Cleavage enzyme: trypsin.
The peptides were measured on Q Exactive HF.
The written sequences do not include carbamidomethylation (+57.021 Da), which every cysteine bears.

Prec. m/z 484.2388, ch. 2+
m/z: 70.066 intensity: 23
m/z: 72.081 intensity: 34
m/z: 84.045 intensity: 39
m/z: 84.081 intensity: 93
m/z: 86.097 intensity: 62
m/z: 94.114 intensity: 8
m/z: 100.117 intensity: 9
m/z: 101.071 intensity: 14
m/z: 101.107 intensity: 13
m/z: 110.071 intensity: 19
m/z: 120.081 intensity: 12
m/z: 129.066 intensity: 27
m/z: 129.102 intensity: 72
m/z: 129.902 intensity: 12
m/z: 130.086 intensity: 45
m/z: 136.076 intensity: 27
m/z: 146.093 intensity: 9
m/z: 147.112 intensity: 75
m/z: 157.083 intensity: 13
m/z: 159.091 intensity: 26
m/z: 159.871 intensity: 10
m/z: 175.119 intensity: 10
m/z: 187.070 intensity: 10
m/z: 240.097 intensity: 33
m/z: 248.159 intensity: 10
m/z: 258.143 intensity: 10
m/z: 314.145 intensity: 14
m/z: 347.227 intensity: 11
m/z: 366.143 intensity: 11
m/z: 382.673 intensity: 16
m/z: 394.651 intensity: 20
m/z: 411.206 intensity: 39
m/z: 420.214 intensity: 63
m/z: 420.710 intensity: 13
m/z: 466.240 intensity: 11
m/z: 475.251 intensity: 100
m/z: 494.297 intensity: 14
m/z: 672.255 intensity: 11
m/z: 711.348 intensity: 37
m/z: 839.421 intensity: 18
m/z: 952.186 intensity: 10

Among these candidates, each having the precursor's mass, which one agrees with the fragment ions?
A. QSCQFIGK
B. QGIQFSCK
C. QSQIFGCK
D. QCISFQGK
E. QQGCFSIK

QQGCFSIK, choice E. Matched b and y ion counts: 3 for A, 3 for B, 3 for C, 3 for D and 5 for E.

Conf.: confident
Ions assigned: 147.112: y1 | 347.227: y3 | 494.297: y4 | 711.348: y6 | 314.145: b3 | 129.102: y1-18 | 130.086: y1-17 | 411.206: y7-18^2 | 240.097: b2-17 | 101.071: a1 | 84.045: imm(Q-17) | 84.081: imm(K-17) | 86.097: imm(L/I) | 101.107: imm(K) | 120.081: imm(F)